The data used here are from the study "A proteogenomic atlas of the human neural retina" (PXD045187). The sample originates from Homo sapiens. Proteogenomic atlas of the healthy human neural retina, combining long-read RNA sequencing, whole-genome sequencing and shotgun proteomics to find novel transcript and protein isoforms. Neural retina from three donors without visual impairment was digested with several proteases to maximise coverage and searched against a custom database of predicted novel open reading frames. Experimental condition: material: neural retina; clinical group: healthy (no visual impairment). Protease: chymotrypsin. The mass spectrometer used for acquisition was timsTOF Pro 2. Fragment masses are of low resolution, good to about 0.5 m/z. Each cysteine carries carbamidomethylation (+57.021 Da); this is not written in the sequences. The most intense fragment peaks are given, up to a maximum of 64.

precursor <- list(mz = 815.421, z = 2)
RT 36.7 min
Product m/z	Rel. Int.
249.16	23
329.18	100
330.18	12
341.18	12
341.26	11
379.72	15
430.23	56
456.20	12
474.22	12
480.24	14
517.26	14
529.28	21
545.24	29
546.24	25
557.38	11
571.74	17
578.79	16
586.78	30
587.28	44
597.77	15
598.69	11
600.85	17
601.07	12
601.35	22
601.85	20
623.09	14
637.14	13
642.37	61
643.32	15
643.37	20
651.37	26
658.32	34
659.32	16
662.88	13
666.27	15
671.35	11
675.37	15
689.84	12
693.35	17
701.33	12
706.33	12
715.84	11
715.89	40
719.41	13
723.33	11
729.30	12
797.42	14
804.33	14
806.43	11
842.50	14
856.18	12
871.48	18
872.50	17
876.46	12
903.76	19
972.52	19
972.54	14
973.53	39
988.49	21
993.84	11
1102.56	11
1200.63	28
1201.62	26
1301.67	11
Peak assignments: 329.18 = y2, 341.18 = b4-H2O, 430.23 = y3, 456.20 = b5-H2O, 474.22 = b5, 517.26 = a6, 529.28 = y4, 545.24 = b6, 642.37 = y5, 643.32 = y5 isotope, 658.32 = b7, 659.32 = b7 isotope, 715.89 = b14-H2O++, 806.43 = parent-H2O++, 842.50 = b9-H2O, 871.48 = y7, 972.52 = y8, 988.49 = b10, 1200.63 = b12, 1201.62 = b12 isotope, 1301.67 = b13
Best hit: SAAEDALTTKLVTFY - 99%
Modified residues: none
Share of listed intensity explained: 45%
Protein's organism: Homo sapiens